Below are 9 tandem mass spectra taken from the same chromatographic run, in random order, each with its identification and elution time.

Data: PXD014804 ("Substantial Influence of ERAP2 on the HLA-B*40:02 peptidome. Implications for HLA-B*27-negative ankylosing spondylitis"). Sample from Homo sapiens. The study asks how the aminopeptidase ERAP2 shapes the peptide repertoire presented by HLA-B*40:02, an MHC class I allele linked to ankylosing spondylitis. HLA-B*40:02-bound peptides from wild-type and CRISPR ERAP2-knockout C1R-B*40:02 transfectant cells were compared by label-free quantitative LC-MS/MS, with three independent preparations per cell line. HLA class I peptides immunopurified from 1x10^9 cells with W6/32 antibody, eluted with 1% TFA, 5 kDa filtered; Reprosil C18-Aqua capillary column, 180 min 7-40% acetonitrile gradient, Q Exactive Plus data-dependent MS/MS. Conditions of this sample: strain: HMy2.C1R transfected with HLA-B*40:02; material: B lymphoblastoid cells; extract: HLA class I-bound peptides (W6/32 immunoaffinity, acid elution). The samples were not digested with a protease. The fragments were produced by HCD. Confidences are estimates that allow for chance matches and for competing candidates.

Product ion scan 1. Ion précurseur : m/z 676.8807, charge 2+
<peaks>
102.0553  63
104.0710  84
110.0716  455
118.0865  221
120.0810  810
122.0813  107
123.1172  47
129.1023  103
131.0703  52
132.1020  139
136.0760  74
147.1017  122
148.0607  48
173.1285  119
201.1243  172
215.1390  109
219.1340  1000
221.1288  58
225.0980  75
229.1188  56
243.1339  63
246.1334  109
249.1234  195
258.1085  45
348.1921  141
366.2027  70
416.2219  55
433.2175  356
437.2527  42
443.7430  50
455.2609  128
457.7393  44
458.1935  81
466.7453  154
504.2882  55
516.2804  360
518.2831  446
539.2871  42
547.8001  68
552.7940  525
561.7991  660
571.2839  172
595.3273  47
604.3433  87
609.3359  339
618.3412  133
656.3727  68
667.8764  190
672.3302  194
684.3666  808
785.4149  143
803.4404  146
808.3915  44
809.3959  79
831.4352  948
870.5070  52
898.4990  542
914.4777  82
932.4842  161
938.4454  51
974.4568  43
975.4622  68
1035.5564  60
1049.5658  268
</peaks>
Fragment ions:
- 118.09: y1 +V
- 455.26: y4 +HSI
- 672.33: b6
- 785.41: b7 +I
- 898.50: b8 +L
- 1035.56: b9 +H
- 518.28: b9(2+)
- 561.80: b10(2+) +S
- 618.34: b11(2+) +I
- 437.25: y4-H2O
- 552.79: b10-H2O(2+)
- 609.34: b11-H2O(2+)
- 870.51: a8
- 667.88: parent-H2O(2+)
- 102.06: Imm-E
- 110.07: Imm-H
Leading candidate: REASIDILHSIV (firm, 99%)
Eluted at 84.2 min

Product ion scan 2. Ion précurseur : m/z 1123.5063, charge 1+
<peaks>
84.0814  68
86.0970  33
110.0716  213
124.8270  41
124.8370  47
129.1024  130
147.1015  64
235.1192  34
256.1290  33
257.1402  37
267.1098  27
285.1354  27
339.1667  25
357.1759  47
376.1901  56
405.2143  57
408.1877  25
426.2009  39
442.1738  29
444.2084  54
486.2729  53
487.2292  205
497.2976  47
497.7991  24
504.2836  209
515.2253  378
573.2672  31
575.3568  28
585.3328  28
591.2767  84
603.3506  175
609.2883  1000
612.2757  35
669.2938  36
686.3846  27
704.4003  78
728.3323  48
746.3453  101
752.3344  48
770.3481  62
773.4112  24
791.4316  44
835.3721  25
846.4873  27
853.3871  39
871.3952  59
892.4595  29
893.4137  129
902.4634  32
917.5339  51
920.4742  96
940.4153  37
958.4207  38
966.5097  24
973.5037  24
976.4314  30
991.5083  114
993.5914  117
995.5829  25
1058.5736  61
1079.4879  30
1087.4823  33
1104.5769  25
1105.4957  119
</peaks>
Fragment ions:
- 609.29: y6
- 746.35: y7 +H
- 893.41: y8 +F
- 515.23: b4
- 612.28: b5 +P
- 669.29: b6 +G
- 770.35: b7 +T
- 871.40: b8 +T
- 958.42: b9 +S
- 591.28: y6-H2O
- 728.33: y7-H2O
- 752.33: b7-H2O
- 853.39: b8-H2O
- 940.42: b9-H2O
- 487.23: a4
- 1105.50: parent-H2O
- 235.12: internal-HP
- 256.13: internal-PGT
- 257.14: internal-FH-CO
- 285.14: internal-FH
- 357.18: internal-PGTT
- 444.21: internal-PGTTS
- 110.07: Imm-H
Leading candidate: TEFHPGTTSF (firm, 99%)
Eluted at 56.7 min

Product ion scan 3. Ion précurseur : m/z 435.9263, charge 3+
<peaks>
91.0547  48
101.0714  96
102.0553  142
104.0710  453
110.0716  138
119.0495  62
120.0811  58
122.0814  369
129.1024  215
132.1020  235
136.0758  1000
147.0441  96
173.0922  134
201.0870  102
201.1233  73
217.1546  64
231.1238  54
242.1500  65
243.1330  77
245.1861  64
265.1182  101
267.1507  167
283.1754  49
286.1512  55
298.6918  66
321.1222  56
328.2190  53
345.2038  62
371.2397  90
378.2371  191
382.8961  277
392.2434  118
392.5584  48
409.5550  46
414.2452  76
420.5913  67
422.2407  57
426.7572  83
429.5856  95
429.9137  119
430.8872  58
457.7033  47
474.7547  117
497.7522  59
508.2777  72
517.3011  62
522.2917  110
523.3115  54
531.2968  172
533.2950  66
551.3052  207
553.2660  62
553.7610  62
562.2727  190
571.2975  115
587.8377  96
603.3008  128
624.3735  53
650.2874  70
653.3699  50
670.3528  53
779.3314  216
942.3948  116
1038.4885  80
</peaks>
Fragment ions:
- 132.10: y1 +I
- 245.19: y2 +L
- 378.24: y7(2+)
- 286.15: b2 +RE
- 414.25: b3 +K
- 551.31: b4 +H
- 474.75: b8(2+)
- 531.30: b9(2+) +I
- 587.84: b10(2+) +L
- 533.30: b4-H2O
- 267.15: b4-H2O(2+)
- 522.29: b9-H2O(2+)
- 523.31: a4
- 624.37: internal-PDGKIL
- 102.06: Imm-E
- 110.07: Imm-H
Leading candidate: REKHPDGKILI (firm, 99%)
Eluted at 33.0 min

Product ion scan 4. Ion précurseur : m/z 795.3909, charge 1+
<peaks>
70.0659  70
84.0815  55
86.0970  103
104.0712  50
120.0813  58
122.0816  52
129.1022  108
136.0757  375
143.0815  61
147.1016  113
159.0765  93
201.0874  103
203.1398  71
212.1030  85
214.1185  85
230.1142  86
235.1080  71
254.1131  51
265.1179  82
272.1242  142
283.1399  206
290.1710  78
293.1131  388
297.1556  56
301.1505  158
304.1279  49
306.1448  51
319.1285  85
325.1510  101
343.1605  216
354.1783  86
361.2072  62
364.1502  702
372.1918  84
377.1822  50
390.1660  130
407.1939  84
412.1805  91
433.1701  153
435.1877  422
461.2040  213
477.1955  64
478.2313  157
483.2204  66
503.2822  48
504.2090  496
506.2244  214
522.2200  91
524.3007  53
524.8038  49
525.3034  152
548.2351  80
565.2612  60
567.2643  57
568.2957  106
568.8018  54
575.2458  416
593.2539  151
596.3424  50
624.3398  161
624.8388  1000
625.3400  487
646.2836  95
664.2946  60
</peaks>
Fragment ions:
- 203.14: y2 +AL
- 290.17: y3 +S
- 361.21: y4 +A
- 503.28: y6 +AA
- 293.11: b2 +YE
- 364.15: b3 +A
- 435.19: b4 +A
- 506.22: b5 +A
- 593.25: b6 +S
- 664.29: b7 +A
- 575.25: b6-H2O
- 646.28: b7-H2O
- 265.12: a2
- 407.19: a4
- 478.23: a5
- 565.26: a6
- 212.10: internal-AAS-H2O
- 214.12: internal-AAA
- 230.11: internal-AAS
- 254.11: internal-EAA-H2O
- 272.12: internal-EAA
- 301.15: internal-AAAS
- 343.16: internal-EAAA
- 86.10: Imm-L/I
- 136.08: Imm-Y
Leading candidate: YEAAASAL (firm, 99%)
Eluted at 49.7 min

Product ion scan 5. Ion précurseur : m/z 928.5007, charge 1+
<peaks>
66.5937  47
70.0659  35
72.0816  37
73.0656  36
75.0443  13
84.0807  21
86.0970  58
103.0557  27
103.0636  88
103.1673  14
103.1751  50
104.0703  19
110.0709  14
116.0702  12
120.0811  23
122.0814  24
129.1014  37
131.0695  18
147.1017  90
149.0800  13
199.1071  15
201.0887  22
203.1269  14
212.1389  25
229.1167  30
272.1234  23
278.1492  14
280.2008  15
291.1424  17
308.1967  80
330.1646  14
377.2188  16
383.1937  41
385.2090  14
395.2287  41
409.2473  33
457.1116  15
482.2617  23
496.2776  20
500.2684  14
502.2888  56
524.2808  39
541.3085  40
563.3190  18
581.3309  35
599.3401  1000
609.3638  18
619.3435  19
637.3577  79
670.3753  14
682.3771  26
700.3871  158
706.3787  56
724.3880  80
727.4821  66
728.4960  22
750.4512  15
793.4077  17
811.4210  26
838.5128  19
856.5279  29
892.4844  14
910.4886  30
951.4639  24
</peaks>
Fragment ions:
- 502.29: y5
- 599.34: y6 +P
- 700.39: y7 +T
- 229.12: b2 +VE
- 330.16: b3 +T
- 524.28: b5 +PP
- 637.36: b6 +L
- 724.39: b7 +S
- 811.42: b8 +S
- 581.33: y6-H2O
- 682.38: y7-H2O
- 619.34: b6-H2O
- 706.38: b7-H2O
- 793.41: b8-H2O
- 496.28: a5
- 609.36: a6
- 910.49: parent-H2O
- 199.11: internal-TP
- 308.20: internal-PPL
- 385.21: internal-PLSS
- 395.23: internal-PPLS
- 409.25: internal-TPPL
- 482.26: internal-PPLSS
- 70.07: Imm-P
- 72.08: Imm-V
- 86.10: Imm-L/I
Leading candidate: VETPPLSSV (firm, 99%)
Eluted at 63.5 min

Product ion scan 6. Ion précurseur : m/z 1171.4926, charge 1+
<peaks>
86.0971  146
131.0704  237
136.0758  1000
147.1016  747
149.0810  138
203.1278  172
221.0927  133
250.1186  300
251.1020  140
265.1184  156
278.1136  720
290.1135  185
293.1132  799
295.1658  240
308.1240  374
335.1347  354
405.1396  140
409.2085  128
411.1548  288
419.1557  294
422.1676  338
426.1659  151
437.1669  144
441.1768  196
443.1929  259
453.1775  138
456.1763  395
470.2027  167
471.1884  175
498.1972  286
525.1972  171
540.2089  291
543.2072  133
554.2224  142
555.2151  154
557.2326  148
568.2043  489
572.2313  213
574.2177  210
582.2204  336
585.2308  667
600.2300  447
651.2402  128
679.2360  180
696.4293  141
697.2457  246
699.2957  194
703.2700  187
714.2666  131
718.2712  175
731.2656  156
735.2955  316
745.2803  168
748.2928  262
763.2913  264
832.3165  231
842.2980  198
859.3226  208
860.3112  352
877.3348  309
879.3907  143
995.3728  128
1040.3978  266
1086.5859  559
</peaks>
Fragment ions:
- 295.17: y2 +YL
- 409.21: y3 +N
- 879.39: y7
- 293.11: b2 +YE
- 456.18: b3 +Y
- 543.21: b4 +S
- 600.23: b5 +G
- 763.29: b6 +Y
- 877.33: b7 +N
- 1040.40: b8 +Y
- 699.30: y6-NH3
- 525.20: b4-H2O
- 582.22: b5-H2O
- 745.28: b6-H2O
- 859.32: b7-H2O
- 860.31: b7-NH3
- 265.12: a2
- 572.23: a5
- 735.30: a6
- 290.11: internal-YSG-H2O
- 308.12: internal-YSG
- 335.13: internal-GYN
- 422.17: internal-SGYN
- 437.17: internal-EYSG
- 441.18: internal-YNY
- 471.19: internal-YSGY
- 498.20: internal-GYNY
- 86.10: Imm-L/I
- 136.08: Imm-Y
Leading candidate: YEYSGYNYL (firm, 99%)
Eluted at 79.6 min

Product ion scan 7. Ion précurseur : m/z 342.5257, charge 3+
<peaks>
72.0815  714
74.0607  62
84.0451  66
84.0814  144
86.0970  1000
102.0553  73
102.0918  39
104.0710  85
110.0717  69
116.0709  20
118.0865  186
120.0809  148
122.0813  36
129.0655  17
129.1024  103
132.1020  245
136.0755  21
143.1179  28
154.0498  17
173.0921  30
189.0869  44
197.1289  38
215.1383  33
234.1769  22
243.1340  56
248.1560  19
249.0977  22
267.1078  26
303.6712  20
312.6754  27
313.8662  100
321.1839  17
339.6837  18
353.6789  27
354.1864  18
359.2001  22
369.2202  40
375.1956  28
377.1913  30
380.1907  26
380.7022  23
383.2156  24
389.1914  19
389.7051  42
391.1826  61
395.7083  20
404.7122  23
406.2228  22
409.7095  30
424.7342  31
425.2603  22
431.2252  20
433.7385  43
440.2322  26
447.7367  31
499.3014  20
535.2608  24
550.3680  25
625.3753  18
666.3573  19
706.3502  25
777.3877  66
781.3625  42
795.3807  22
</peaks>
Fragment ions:
- 132.10: y1 +I
- 243.13: b2 +IE
- 380.19: b3 +H
- 666.36: b6 +SKA
- 383.22: b7(2+) +V
- 447.74: b8(2+) +E
- 215.14: a2
- 249.10: internal-EH-H2O
- 267.11: internal-EH
- 72.08: Imm-V
- 84.05: Imm-E-H2O
- 84.08: Imm-K-NH3
- 86.10: Imm-L/I
- 102.06: Imm-E
- 110.07: Imm-H
Leading candidate: IEHSKAVEI (good, 90%)
Eluted at 33.4 min

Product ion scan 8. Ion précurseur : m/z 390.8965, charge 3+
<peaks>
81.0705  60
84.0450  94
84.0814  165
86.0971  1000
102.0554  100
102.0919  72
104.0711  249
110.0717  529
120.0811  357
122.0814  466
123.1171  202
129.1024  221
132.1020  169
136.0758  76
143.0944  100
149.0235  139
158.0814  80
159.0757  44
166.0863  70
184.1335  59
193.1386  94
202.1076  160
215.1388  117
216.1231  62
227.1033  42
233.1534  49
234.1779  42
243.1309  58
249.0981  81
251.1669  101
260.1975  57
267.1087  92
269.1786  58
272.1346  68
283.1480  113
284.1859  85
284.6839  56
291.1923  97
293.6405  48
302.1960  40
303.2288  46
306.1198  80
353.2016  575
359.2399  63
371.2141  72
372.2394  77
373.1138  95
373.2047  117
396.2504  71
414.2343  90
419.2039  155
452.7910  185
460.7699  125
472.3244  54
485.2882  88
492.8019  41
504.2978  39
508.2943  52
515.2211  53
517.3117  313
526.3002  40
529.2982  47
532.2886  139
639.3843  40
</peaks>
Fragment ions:
- 132.10: y1 +L
- 359.24: y3 +AR
- 472.32: y4 +L
- 452.79: y7(2+) +YRL
- 302.20: y7(3+)
- 517.31: y8(2+) +E
- 267.11: b2 +HE
- 293.64: b4(2+) +YR
- 249.10: b2-H2O
- 84.05: Imm-E-H2O
- 86.10: Imm-L/I
- 102.06: Imm-E
- 110.07: Imm-H
- 136.08: Imm-Y
Leading candidate: HEYRLLARL (firm, 99%)
Eluted at 56.9 min

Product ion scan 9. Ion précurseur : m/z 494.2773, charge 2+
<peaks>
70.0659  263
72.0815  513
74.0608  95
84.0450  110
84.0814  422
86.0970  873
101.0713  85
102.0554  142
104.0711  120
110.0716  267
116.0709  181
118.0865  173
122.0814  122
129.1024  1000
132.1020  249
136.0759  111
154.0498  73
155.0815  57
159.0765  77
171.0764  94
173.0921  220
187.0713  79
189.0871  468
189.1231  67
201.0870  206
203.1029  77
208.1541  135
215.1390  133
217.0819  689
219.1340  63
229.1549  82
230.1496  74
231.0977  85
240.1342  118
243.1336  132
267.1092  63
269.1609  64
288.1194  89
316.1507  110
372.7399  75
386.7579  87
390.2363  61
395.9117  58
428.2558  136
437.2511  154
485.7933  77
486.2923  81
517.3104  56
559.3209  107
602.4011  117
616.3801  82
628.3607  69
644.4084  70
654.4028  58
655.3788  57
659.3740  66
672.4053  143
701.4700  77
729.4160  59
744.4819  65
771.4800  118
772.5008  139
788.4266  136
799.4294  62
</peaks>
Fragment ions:
- 118.09: y1 +V
- 189.12: y2 +A
- 559.32: y5 +KQN
- 672.41: y6 +L
- 771.48: y7 +V
- 217.08: b2 +SE
- 316.15: b3 +V
- 799.43: b7
- 655.38: y6-NH3
- 189.09: a2
- 72.08: Imm-V
- 84.05: Imm-E-H2O
- 84.08: Imm-K-NH3
- 86.10: Imm-L/I
- 101.07: Imm-Q
- 102.06: Imm-E
Leading candidate: SEVLKQNAV (firm, 99%)
Eluted at 34.7 min